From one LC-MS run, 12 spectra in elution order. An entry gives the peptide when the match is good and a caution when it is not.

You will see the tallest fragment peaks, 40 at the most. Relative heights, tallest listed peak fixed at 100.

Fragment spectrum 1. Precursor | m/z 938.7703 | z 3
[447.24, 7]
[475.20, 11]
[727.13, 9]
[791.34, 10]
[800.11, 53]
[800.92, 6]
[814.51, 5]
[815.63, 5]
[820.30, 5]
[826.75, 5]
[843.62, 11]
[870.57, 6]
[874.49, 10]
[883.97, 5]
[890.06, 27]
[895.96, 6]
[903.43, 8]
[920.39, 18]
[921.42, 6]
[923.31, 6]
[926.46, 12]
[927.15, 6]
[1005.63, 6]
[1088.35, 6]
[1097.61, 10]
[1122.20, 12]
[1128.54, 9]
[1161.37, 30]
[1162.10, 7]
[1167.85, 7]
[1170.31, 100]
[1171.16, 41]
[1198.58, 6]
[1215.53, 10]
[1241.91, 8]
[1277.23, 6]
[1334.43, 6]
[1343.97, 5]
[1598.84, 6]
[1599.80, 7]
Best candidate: SSYHPGGAAYHSPPGYQHISKEEADK as its M+1 isotope (uncertain)
Fragment annotation:
1170.31,y(22) 2+
800.11,y(14) 2+
1161.37,y(22)-H2O 2+
890.06,b(25) 3+
475.20,b(4)
843.62,y(15) 2+
791.34,y(14)-H2O 2+ or y(14)-NH3 2+
1215.53,b(12)
874.49,y(24)-H2O 3+
1128.54,b(11)
447.24,a(4)
1599.80,y(14) M+1
1598.84,y(14)
870.57,b(17)-H2O 2+
1334.43,b(25) 2+
815.63,b(16) 2+

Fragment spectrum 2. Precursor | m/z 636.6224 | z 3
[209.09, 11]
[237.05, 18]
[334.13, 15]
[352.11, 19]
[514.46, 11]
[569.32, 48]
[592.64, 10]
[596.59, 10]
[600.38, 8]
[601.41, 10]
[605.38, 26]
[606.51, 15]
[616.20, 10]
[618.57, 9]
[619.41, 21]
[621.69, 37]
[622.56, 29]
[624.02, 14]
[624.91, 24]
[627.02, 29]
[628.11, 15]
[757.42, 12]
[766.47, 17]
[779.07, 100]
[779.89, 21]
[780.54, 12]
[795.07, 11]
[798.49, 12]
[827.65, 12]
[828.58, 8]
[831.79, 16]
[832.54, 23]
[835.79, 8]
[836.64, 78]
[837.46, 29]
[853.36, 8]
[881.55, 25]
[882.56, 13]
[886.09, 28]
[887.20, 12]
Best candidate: HVDPSTNEIC[+57.0215]NIEMVK with a sodium ion in place of a proton (+21.982 Da) (unlocalised) (outside chance)
Fragment annotation:
779.07,y(13) 2+
836.64,y(14) 2+
886.09,y(15) 2+
881.55,b(15) 2+
619.41,y(5)
352.11,b(3)
237.05,b(2)
766.47,b(13) 2+
831.79,b(14) 2+
334.13,b(3)-H2O
757.42,b(13)-H2O 2+
209.09,a(2)

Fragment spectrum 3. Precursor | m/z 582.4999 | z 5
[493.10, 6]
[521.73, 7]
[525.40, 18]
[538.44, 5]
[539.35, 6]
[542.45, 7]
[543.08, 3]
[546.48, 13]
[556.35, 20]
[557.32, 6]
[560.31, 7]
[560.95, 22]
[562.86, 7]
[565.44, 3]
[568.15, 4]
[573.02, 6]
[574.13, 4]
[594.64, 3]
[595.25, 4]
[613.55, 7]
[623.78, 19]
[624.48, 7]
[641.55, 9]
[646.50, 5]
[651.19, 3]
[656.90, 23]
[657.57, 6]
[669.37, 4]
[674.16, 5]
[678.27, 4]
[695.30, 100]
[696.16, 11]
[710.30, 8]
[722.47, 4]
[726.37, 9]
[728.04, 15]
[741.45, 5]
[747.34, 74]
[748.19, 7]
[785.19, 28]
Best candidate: AGAQEVLGVDVSPHHLGNAEATLSEHLR as its M+1 isotope (probable)
Order not fixed by the main ion series: A1-V6, V11-R28
Fragment annotation:
695.30,y(19) 3+
747.34,y(21) 3+
785.19,y(22) 3+
656.90,y(18) 3+
556.35,b(6)
726.37,b(8)
557.32,b(6) M+1
669.37,b(7)

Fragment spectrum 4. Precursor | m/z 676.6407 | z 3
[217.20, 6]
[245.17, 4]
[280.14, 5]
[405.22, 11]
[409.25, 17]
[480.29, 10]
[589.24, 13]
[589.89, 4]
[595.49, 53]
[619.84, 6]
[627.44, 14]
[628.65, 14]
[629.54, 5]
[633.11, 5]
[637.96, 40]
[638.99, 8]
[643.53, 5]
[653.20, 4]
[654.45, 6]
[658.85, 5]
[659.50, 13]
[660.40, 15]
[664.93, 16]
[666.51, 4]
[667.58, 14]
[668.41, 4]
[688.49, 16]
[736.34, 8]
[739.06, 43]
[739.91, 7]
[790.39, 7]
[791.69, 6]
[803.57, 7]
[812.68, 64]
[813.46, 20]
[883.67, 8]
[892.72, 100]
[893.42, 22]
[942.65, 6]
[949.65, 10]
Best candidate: MLC[+57.0215]FTTPDSNAYFAPHR (secure)
Order not fixed by the main ion series: M1-L2, D8-A11, P15-R17
Fragment annotation:
892.72,y(15) 2+
812.68,y(14) 2+
595.49,y(15) 3+
739.06,y(13) 2+
637.96,y(11) 2+
409.25,y(3)
688.49,y(12) 2+
627.44,y(5)
589.24,y(10) 2+
405.22,b(3)
480.29,y(4)
736.34,b(6)-H2O
803.57,y(14)-H2O 2+
790.39,y(6)
217.20,a(2)
619.84,b(11) 2+
653.20,b(5)
245.17,b(2)

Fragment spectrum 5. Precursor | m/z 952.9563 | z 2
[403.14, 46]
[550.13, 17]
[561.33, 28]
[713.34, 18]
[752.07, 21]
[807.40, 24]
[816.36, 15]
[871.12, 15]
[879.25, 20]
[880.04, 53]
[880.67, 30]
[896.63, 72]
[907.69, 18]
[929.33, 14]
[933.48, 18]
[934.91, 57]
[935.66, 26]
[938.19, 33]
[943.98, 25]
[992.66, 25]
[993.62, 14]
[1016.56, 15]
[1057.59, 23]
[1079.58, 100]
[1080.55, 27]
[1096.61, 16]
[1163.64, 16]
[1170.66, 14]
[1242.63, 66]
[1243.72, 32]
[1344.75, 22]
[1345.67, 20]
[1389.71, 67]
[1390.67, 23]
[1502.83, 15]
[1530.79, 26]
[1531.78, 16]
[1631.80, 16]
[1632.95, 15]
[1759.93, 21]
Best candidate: none found

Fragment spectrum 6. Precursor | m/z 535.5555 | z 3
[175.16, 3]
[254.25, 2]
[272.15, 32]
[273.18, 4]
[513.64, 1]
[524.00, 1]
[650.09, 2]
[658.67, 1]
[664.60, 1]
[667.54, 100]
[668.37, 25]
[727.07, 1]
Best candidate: YNWDPLPMYDPR and a calcium ion in place of two protons (+37.947 Da), position not fixed by the fragments (uncertain)
Fragment annotation:
667.54,b(10) 2+
272.15,y(2)
175.16,y(1)

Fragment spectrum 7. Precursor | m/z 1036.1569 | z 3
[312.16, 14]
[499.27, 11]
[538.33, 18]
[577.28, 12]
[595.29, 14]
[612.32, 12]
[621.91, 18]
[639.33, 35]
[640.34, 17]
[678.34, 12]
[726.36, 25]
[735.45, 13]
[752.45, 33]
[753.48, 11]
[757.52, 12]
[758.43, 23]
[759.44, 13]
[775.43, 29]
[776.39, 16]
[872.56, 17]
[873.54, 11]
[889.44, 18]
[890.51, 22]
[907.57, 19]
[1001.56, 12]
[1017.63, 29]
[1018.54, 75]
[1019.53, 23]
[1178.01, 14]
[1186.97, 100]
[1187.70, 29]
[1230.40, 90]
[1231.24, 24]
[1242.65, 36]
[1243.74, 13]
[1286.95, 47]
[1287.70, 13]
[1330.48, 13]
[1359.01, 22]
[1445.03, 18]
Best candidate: SMGDGSLSPTIIQSTFELPSNFAPSDN[+0.9840]HR (favoured)
Fragment annotation:
1186.97,y(21) 2+
1230.40,y(22) 2+
1018.54,a(11)
1286.95,y(23) 2+
1242.65,y(11)
726.36,y(6)
1359.01,y(25) 2+
621.91,y(11) 2+
1445.03,y(27) 2+
312.16,y(2)
1330.48,y(24) 2+
1243.74,y(11) M+1
735.45,b(8)
1287.70,b(13)
612.32,y(5)-NH3
678.34,y(12) 2+

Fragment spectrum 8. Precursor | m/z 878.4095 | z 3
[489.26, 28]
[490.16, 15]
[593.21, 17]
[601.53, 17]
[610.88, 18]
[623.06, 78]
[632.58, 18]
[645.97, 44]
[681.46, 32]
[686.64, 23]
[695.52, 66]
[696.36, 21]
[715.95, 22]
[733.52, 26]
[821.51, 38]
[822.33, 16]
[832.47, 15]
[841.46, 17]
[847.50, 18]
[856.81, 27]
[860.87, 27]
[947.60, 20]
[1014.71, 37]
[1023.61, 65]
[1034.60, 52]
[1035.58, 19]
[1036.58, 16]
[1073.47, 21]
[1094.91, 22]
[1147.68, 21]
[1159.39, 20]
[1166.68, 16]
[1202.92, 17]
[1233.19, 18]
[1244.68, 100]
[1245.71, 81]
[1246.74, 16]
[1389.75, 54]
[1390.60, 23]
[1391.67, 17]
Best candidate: VAFQC[+57.0215]DGTIM[+15.9949]EVPISDVMIWQR and a sodium ion in place of a proton (+21.982 Da), position not fixed by the fragments (uncertain)
Fragment annotation:
1244.68,y(10)
1245.71,y(10) M+1
623.06,y(10) 2+
695.52,b(12) 2+
1389.75,b(12)
1034.60,y(8)
645.97,b(11) 2+
821.51,y(13) 2+
1014.71,y(17) 2+
489.26,y(3)
733.52,y(5)
1390.60,b(12) M+1
686.64,b(12)-H2O 2+
1094.91,y(18) 2+
1073.47,b(19) 2+
1147.68,y(9)
947.60,y(7)
1035.58,y(8) M+1
832.47,y(6)

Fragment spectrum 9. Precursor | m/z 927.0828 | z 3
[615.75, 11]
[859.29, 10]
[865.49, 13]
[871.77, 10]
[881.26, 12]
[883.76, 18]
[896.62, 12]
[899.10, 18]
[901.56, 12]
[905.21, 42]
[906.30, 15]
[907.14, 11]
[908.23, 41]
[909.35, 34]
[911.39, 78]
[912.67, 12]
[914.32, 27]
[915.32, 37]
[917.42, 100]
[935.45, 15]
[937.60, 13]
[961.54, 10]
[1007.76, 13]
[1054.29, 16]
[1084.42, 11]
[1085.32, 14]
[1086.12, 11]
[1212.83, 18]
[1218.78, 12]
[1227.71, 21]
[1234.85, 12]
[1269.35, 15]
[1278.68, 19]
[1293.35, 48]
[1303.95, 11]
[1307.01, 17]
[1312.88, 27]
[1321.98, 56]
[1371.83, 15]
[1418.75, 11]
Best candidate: HGMSFLFDEQMPSPLSNPLQFYR with a calcium ion in place of two protons (+37.947 Da) (unlocalised) (uncertain)
Fragment annotation:
917.42,b(8)-H2O
1321.98,y(22) 2+ or y(11)
1293.35,y(21) 2+
1312.88,y(22)-H2O 2+
1227.71,y(20) 2+
1212.83,b(21)-H2O 2+
1054.29,y(17) 2+
935.45,b(8)
937.60,y(7)
1218.78,y(20)-H2O 2+
1234.85,y(10)
615.75,b(10) 2+
1084.42,b(9)-H2O or b(19) 2+
1418.75,y(12)

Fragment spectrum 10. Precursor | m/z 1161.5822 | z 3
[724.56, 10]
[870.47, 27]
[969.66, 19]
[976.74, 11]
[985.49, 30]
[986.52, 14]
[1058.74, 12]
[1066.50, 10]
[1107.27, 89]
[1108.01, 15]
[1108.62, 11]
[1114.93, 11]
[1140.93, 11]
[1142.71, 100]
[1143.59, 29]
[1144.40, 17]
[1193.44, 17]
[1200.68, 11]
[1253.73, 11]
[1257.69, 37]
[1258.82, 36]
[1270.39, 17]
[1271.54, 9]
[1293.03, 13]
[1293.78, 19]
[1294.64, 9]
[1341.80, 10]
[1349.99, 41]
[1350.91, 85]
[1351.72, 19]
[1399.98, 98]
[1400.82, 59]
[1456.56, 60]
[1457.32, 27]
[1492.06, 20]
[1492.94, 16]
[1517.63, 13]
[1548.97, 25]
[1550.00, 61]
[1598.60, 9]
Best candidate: SSLVNAIVNAMVAPYGHLQGTTSSVN[+0.9840]FYNIADK (favoured); or SSLVNAIVNAMVAPYGHLQGTTSSVNFYN[+0.9840]IADK (outside chance)
Positional isomers that this scan does not fully resolve.
Fragment annotation, assuming the first:
1142.71,y(21) 2+
1399.98,y(26) 2+
1107.27,y(20) 2+
1456.56,y(27) 2+
1349.99,y(25) 2+
1257.69,y(23) 2+
985.49,y(8)
870.47,y(7)
1548.97,y(29) 2+
1492.06,y(28) 2+
969.66,b(10)
986.52,y(8) M+1
1293.03,y(24) 2+
1517.63,y(14)
1058.74,y(19) 2+
1253.73,b(13)-NH3
1598.60,y(30) 2+

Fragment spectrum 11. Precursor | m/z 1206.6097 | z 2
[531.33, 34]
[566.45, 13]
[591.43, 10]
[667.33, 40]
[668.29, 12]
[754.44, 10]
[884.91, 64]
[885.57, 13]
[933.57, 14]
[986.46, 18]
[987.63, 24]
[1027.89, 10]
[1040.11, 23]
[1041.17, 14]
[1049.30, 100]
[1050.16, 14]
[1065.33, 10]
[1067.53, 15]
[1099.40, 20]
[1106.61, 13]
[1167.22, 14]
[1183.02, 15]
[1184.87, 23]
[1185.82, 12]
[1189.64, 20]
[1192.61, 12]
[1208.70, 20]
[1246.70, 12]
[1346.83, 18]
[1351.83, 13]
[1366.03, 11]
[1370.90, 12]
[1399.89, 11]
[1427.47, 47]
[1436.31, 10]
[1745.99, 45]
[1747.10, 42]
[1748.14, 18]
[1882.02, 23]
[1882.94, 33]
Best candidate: SLDLTDSSILVFLPGWDEINR with a sodium ion in place of a proton (+21.982 Da) (unlocalised) (probable)
Fragment annotation:
1049.30,y(18) 2+
1745.99,y(15)
1747.10,y(15) M+1
667.33,b(6)
531.33,y(4)
1882.94,y(16)
1882.02,b(17)
1040.11,y(18)-H2O 2+
986.46,y(8)
1067.53,b(10)
1106.61,y(19) 2+
668.29,b(6) M+1
1246.70,y(10)
754.44,b(7)

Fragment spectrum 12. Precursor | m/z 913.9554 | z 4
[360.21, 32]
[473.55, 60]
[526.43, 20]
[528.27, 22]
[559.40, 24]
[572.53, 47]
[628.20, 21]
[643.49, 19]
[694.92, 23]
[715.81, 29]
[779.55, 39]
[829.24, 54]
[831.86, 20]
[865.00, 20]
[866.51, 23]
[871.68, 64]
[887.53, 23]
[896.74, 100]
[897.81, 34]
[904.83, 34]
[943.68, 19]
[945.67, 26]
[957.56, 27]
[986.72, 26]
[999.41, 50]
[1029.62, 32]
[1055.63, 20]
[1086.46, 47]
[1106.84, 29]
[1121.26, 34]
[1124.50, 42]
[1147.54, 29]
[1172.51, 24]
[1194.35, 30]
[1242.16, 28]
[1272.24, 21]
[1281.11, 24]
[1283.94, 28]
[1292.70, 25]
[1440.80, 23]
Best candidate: IVPYVLSVDDLTSMMC[+57.0215]TAVQN[+0.9840]GEVESGLAVLQGR (favoured)
Fragment annotation:
871.68,b(8)
473.55,y(4) or b(4)
829.24,y(16) 2+
999.41,b(18) 2+
572.53,y(5) or b(5)
779.55,y(15) 2+
360.21,y(3)
1029.62,y(10)
715.81,y(14) 2+
986.72,b(9)
643.49,y(6)

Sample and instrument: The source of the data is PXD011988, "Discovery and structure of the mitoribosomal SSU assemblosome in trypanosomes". Sample source (organism): Trypanosoma brucei brucei TREU927. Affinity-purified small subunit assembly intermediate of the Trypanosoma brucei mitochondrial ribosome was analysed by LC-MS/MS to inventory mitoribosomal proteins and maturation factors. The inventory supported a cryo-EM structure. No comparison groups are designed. Recorded for this sample: strain: TREU927; material: affinity-purified mitoribosomal small subunit assembly intermediate. Digestion of the proteins employed trypsin. Instrument = LTQ Orbitrap Elite. Fragment tolerance: 0.5 m/z.